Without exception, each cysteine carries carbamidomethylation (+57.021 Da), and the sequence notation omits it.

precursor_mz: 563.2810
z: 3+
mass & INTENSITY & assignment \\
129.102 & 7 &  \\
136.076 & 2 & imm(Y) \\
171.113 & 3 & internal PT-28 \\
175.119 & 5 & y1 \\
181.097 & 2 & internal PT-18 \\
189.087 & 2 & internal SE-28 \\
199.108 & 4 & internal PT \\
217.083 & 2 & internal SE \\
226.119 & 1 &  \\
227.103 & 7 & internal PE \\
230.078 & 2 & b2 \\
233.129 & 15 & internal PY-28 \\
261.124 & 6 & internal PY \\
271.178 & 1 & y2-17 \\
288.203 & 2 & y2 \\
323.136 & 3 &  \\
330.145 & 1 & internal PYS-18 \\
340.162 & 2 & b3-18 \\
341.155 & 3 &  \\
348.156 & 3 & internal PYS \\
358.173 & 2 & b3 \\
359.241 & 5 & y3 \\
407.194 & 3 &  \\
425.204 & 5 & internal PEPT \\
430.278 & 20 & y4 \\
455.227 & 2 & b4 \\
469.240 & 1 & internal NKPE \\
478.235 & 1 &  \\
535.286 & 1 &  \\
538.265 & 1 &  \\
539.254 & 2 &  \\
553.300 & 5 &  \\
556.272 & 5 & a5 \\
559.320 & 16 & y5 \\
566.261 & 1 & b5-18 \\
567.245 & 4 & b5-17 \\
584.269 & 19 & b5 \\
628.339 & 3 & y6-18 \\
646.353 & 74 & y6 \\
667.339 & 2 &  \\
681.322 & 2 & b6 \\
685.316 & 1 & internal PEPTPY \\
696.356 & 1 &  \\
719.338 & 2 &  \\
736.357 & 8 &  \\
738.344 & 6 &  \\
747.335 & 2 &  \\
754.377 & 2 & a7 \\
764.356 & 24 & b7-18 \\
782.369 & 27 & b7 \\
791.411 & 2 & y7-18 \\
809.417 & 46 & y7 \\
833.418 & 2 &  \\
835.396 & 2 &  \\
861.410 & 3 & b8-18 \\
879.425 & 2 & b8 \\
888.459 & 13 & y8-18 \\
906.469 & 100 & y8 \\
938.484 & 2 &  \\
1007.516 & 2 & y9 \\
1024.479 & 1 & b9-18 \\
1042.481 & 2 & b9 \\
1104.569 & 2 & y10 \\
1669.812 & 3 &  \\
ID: DNKPEPTPYSEAALR
Certainty: very strong
Elemental formula: C73H114N20O26
Calculated monoisotopic mass: 1686.8213 Da
Matched intensity: 89%
Cleavages seen: 13 of 14
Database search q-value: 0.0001
Protein: ER membrane protein complex subunit 6 (LOC113495079, A0A7E5VMF0)
Order not fixed by the main ion series: D1-N2

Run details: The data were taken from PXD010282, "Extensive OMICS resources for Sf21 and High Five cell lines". Species in the dataset: Spodoptera frugiperda and Trichoplusia ni. Recorded for this sample: strain: High Five; material: cells; extract: tryptic peptides, high pH reversed-phase prefractionated; method: MaxQuant Andromeda peak list, HCD FTMS. The digestion used trypsin. The peak lists were processed by MaxQuant, which moves fragments of known charge to their 1+ m/z.